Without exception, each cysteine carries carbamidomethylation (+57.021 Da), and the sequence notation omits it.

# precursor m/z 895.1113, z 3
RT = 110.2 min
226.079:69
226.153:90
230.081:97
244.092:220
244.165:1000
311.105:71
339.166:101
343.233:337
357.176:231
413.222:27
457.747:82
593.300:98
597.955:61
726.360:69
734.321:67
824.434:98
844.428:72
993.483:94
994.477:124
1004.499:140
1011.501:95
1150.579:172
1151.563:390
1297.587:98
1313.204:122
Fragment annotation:
mz,ion
244.165,y2 +PK
343.233,y3 +V
1297.587,y11
244.092,b2 +EN
357.176,b3 +L
1011.501,b9
226.153,y2-H2O
226.079,b2-H2O
339.166,b3-H2O
994.477,b9-NH3
311.105,int YM[+15.9949]
Sequences that fit:
1. ENLANLENLVLYM[+15.9949]FEDDTTVVPK 90%
Modifications: oxidation on M13
Mass error: +0.8 ppm
Share of listed intensity explained: 61%
Cleavages seen: 6 of 22
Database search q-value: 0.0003
Protein match: Palmitoyl-protein thioesterase 1 (SMACR_06304, A0A8S8ZCV6)
Protein positions: 225-247
Neutral mass: 2682.312 Da

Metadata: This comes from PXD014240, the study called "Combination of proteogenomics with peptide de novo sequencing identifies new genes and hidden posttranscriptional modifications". This sample is of Sordaria macrospora origin. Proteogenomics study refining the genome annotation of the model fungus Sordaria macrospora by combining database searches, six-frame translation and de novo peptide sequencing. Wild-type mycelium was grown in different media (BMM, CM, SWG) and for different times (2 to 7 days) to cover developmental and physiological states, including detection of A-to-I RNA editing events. Conditions of this sample: strain: R19027 (wild type); genotype: wild type; genome: PRJNA391581; material: mycelium; time: 7 days; medium: BMM liquid medium; method: trypsin digestion, pH 8. Digestion enzyme: trypsin.